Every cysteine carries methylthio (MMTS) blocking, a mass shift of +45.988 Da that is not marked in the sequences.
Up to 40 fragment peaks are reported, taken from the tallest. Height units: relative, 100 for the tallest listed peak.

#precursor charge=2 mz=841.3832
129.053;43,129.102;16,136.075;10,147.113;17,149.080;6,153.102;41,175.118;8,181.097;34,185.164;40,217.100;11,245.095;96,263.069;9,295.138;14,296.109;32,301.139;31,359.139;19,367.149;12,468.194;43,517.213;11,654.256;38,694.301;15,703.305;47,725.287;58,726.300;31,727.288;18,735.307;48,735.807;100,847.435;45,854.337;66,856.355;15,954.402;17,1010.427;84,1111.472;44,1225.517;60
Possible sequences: {"VLPM(ox)NTGVEAGETACK": "secure, 99%"}
Elemental formula: C68H116N18O25S3
Calculated monoisotopic mass: 1680.7521 Da
Precursor mass error: -0.2 ppm
Share of listed intensity explained: 60%
Protein: Ornithine aminotransferase, mitochondrial (OAT, P04181)
Protein positions: 136-151
Measured neutral mass: 1680.752 Da
Fragment annotation:
147.113,y1
296.109,y2
367.149,y3
468.194,y4
654.256,y6
854.337,y8
1010.427,y10
1111.472,y11
1225.517,y12
735.307,y14^2
129.102,y1-18
703.305,y14-64^2
726.300,y14-18^2
185.164,a2
217.100,internal PM(ox)-28
245.095,internal PM(ox)
359.139,internal PM(ox)N

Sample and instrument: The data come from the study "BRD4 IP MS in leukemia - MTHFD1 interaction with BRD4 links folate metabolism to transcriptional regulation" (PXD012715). The sample analysed here came from Homo sapiens. Sample details: material: nuclear extract of leukemia cells; extract: BRD4 immunopurification, on-bead digest. Digest: trypsin. Spectra were acquired by HCD fragmentation; the instrument was Q Exactive.